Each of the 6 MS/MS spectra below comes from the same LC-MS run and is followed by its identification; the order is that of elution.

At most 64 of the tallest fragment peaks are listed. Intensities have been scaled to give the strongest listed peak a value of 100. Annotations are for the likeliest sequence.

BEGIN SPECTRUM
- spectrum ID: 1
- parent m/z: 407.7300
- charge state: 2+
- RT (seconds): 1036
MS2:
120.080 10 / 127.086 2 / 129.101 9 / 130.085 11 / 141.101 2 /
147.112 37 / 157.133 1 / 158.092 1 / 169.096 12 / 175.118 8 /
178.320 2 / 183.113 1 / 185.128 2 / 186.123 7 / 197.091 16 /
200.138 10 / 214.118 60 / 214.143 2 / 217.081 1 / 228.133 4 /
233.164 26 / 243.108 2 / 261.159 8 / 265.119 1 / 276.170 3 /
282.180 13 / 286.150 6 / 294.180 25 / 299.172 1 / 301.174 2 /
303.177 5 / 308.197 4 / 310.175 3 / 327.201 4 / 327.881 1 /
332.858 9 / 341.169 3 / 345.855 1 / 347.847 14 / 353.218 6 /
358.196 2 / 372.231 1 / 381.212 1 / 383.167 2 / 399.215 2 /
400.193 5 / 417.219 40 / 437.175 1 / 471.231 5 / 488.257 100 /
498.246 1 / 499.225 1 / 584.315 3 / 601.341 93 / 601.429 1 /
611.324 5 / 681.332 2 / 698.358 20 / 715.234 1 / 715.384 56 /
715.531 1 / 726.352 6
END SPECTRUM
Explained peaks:
mz,ion
175.118,y1 +R
303.177,y2 +Q
417.219,y3 +N
488.257,y4 +A
601.341,y5 +I
301.174,y5++
715.384,y6 +N
358.196,y6++
214.118,b2 +VN
327.201,b3 +I
158.092,y1-NH3
286.150,y2-NH3
400.193,y3-NH3
471.231,y4-NH3
584.315,y5-NH3
698.358,y6-NH3
197.091,b2-NH3
310.175,b3-NH3
381.212,b4-NH3
186.123,a2
399.215,parent-NH3++
157.133,int IA-CO
185.128,int IA
200.138,int NI-CO
228.133,int NI
243.108,int NQ
299.172,int NIA
Sequence: VNIANQR
Est. probability: 99%
Calculated monoisotopic mass: 813.4457 Da

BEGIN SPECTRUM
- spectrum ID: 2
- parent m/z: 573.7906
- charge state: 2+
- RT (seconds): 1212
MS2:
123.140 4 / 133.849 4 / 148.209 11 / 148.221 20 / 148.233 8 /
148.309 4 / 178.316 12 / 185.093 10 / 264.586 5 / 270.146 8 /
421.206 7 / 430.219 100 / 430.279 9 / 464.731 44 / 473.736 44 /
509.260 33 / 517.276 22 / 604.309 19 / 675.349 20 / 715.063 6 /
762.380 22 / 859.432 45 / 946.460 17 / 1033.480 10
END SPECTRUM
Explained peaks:
mz,ion
517.276,y5
604.309,y6 +S
675.349,y7 +A
762.380,y8 +S
859.432,y9 +P
430.219,y9++
946.460,y10 +S
473.736,y10++
464.731,y10-H2O++
270.146,b3-H2O
185.093,int SP
Sequence: LSSPSASPSASR
Est. probability: 99%
Calculated monoisotopic mass: 1145.5677 Da

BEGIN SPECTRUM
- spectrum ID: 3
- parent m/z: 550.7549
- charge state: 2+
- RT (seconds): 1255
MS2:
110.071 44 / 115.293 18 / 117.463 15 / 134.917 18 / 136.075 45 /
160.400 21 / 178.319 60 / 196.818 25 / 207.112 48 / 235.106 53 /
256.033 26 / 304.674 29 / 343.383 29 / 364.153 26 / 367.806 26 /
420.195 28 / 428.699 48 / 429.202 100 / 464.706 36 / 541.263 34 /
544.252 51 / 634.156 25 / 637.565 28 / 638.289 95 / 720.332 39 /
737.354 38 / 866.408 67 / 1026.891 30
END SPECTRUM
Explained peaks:
mz,ion
638.289,y6
737.354,y7 +V
866.408,y8 +E
235.106,b2 +YA
364.153,b3 +E
720.332,y7-NH3
207.112,a2
136.075,Y immonium
Sequence: YAEVSAM[Oxidation]TGR
Est. probability: 90%
Calculated monoisotopic mass: 1099.4968 Da

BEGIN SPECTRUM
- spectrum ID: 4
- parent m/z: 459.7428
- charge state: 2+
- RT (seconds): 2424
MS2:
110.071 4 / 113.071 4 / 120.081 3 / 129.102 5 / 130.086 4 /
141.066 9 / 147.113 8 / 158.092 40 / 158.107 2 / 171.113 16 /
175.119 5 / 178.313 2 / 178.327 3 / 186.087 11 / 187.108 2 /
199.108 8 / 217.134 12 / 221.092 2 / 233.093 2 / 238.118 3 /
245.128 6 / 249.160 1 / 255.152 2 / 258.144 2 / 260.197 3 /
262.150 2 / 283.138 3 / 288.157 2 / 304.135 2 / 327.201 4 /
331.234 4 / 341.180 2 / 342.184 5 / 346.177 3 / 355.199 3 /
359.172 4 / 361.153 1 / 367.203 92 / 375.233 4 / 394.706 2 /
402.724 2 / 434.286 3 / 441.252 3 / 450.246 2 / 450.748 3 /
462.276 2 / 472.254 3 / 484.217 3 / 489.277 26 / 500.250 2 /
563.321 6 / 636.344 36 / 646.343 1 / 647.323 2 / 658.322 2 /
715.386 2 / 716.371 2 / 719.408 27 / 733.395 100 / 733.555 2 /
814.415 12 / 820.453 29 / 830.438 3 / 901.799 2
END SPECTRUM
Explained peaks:
mz,ion
175.119,y1 +R
262.150,y2 +S
375.233,y3 +I
489.277,y4 +N
636.344,y5 +F
733.395,y6 +P
367.203,y6++
402.724,y7++ +A
186.087,b2 +NA
283.138,b3 +P
245.128,y2-NH3
472.254,y4-NH3
715.386,y6-H2O
716.371,y6-NH3
158.092,a2
359.172,int PFN
120.081,F immonium
Sequence: NAPFNISR
Est. probability: 99%
Calculated monoisotopic mass: 917.4719 Da

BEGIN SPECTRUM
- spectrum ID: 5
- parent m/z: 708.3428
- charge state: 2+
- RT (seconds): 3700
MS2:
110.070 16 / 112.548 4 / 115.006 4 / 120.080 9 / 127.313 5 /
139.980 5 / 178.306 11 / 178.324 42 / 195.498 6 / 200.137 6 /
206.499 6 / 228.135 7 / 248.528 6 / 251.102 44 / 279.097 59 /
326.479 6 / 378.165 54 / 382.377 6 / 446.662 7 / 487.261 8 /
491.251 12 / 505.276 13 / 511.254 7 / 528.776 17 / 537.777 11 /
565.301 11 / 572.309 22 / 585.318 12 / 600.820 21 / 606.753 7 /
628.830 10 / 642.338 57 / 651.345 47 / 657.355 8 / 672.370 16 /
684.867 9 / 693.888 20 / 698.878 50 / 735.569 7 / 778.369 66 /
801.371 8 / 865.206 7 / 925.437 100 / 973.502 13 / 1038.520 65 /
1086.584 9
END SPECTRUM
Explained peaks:
mz,ion
505.276,y5
778.369,y8 +ASD
925.437,y9 +F
1038.520,y10 +L
279.097,b2 +DY
378.165,b3 +V
491.251,b4 +L
487.261,y5-H2O
511.254,y10-NH3++
251.102,a2
120.080,F immonium
Sequence: DYVLFASDTSAAR
Est. probability: 90%
Calculated monoisotopic mass: 1414.6729 Da

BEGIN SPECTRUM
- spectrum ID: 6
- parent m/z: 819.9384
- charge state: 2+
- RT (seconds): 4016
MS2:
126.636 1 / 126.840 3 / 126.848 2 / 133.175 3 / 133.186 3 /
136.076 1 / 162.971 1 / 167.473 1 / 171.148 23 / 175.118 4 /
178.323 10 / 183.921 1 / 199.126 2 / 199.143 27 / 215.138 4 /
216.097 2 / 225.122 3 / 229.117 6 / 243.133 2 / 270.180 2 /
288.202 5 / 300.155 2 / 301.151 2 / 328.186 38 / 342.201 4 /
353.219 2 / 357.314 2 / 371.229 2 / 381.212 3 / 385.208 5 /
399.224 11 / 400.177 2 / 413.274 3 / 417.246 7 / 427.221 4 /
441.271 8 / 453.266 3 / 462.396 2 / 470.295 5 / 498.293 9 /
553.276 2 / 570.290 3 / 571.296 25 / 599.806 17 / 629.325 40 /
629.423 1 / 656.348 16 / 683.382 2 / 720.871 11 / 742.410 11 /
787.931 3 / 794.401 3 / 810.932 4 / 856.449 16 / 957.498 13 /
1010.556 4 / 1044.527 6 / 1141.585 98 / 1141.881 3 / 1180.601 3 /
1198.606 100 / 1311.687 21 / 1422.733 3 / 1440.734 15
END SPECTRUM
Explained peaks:
mz,ion
175.118,y1 +R
288.202,y2 +L
417.246,y3 +E
629.325,y5 +PD
742.410,y6 +L
856.449,y7 +N
957.498,y8 +T
1044.527,y9 +S
1141.585,y10 +P
571.296,y10++
1198.606,y11 +G
599.806,y11++
1311.687,y12 +L
656.348,y12++
1440.734,y13 +E
720.871,y13++
199.143,b2 +VV
328.186,b3 +E
441.271,b4 +L
498.293,b5 +G
1010.556,b10
1180.601,y11-H2O
1422.733,y13-H2O
171.148,a2
413.274,a4
470.295,a5
810.932,parent-H2O++
215.138,int EL-CO
216.097,int TN
225.122,int EL-H2O
229.117,int VE
243.133,int EL
300.155,int ELG
342.201,int VEL
399.224,int VELG
Sequence: VVELGPSTNLPDELR
Est. probability: 99%
Calculated monoisotopic mass: 1637.8625 Da

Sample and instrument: Species in the dataset: Yarrowia lipolytica and Rhodotorula toruloides. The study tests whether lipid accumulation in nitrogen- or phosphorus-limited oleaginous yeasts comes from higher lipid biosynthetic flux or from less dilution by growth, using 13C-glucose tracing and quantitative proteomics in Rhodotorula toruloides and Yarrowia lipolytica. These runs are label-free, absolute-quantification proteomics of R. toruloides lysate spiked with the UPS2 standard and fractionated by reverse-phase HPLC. Recorded for this sample: strain: IFO0880; material: cells; method: label-free data-dependent acquisition, Orbitrap Fusion Lumos. Peptides were generated by digestion with trypsin. For these spectra the fragmentation method was HCD.